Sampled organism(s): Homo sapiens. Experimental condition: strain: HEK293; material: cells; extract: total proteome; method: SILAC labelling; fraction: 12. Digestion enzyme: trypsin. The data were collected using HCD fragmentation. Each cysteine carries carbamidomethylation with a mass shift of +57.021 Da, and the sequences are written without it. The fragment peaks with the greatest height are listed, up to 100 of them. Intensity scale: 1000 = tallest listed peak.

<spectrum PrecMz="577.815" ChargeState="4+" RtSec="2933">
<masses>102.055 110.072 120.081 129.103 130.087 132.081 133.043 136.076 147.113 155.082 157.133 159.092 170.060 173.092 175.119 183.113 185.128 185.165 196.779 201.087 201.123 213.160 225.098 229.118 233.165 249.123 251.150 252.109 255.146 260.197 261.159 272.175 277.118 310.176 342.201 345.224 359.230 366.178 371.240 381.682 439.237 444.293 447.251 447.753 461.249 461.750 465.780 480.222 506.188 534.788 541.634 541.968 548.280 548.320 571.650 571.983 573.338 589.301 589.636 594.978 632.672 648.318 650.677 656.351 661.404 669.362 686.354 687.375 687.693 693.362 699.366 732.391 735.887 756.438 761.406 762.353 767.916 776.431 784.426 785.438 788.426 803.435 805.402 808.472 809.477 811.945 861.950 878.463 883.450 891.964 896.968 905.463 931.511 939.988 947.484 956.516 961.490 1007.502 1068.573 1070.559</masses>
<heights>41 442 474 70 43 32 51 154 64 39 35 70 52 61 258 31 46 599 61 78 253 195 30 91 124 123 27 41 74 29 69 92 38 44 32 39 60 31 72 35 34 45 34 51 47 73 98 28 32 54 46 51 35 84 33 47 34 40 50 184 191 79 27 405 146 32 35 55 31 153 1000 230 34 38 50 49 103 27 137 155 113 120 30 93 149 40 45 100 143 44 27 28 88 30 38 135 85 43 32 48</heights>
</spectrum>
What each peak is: 699.366 y18³⁺, 185.165 a2, 120.081 imm F, 110.072 imm H, 656.351 y17³⁺, 175.119 y1, 201.123 internal VE-CO, 732.391 y19³⁺, 213.160 b2, 632.672 y16³⁺, 594.978 y15³⁺, 883.450 y15-NH3²⁺, 803.435 y14-NH3²⁺, 767.916 y13-NH3²⁺, 465.780 y7²⁺, 229.118 internal VE, 201.087 internal EA, 173.092 internal EA-CO, 133.043 imm C(cam), 541.968 y14³⁺+i, 541.634 y14³⁺, 185.128 internal AL, 891.964 y15²⁺, 102.055 imm E, 811.945 y14²⁺, 157.133 internal AL-CO, 686.354 b6, 548.280 y4, 342.201 b3, 939.988 y16-NH3²⁺, 776.431 y13²⁺
Putative peptide: LVEALCAAGHRAELLRFPER
Match probability: 98%
Molecular formula: C101H166N32O28S
Matched intensity: 56%
Bond coverage: 10 of 19
From protein: Thymidylate kinase (DTYMK, P23919)
Residues: 26-45
Neutral mass: 2307.231 Da